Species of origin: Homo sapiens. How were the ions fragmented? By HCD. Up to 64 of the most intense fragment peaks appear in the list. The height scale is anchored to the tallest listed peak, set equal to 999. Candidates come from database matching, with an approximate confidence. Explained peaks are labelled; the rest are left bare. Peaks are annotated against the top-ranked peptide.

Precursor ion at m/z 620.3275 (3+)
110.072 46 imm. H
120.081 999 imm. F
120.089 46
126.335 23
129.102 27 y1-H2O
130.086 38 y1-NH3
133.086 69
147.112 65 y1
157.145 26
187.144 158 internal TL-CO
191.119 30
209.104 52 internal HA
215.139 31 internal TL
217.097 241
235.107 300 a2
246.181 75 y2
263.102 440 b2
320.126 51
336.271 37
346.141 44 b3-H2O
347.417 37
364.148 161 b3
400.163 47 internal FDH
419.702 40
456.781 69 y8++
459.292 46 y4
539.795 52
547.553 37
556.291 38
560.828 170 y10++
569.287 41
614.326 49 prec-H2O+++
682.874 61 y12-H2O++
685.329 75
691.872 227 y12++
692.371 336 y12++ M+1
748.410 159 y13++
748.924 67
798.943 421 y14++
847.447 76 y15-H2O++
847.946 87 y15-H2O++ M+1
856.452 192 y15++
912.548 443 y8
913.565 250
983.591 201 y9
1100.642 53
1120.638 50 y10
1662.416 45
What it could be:
* FDTLFDHAPDKLNVVK (prob. 99%)
Modifications: none | Error: -1.0 ppm | Intensity explained: 80% | Organism: Homo sapiens | Residues whose order the peaks leave open: F5-D6, P9-L12, N13-V14